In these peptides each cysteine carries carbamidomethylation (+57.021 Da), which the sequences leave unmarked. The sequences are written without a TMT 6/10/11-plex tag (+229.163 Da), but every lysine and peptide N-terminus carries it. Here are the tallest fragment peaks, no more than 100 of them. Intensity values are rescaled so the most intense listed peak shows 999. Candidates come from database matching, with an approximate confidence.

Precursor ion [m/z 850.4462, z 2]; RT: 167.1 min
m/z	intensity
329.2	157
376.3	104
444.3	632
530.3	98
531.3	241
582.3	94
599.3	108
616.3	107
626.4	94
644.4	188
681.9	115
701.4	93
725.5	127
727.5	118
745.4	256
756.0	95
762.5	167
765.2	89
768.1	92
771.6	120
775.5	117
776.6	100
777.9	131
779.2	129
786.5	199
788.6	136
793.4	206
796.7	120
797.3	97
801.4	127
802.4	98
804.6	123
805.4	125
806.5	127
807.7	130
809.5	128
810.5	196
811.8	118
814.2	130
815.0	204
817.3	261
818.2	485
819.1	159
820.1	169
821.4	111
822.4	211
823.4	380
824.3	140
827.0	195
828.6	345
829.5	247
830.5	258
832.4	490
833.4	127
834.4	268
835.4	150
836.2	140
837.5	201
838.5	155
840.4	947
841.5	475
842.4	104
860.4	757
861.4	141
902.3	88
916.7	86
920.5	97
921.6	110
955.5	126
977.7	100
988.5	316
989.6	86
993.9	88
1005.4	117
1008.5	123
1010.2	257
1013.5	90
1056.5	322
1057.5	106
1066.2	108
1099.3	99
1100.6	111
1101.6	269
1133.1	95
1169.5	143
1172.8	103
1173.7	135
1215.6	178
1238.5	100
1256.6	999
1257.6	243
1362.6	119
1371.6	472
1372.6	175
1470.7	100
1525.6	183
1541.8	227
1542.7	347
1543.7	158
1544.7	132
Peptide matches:
  VDSLTDQINFYR 0.99
PTMs: only the fixed ones | Elemental formula: C73[13C]4H119N18[15N]O24 | Precursor neutral mass: 1698.878 Da
Ion assignments:
b1: 329.2
b2: 444.3
b3: 531.3
y4-NH3: 582.3
y4: 599.3
a4: 616.3
b4-H2O: 626.4
b4: 644.4
b5: 745.4
y6-NH3: 823.4
y6-NH3+i: 824.3
y6: 840.4
b6: 860.4
b6+i: 861.4
y7: 955.5
b7: 988.5
b7+i: 989.6
y8: 1056.5
y8+i: 1057.5
b8: 1101.6
y9: 1169.5
b9: 1215.6
y10: 1256.6
y10+i: 1257.6
b10: 1362.6
y11: 1371.6
y11+i: 1372.6

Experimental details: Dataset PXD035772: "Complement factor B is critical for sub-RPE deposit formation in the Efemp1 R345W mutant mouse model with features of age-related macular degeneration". organism=Mus musculus. Enzymatic digestion was performed using trypsin. The mass spectrometer used was Orbitrap Fusion Lumos, with CID as the fragmentation method. Fragments were measured at unit resolution, so match them within 0.5 m/z.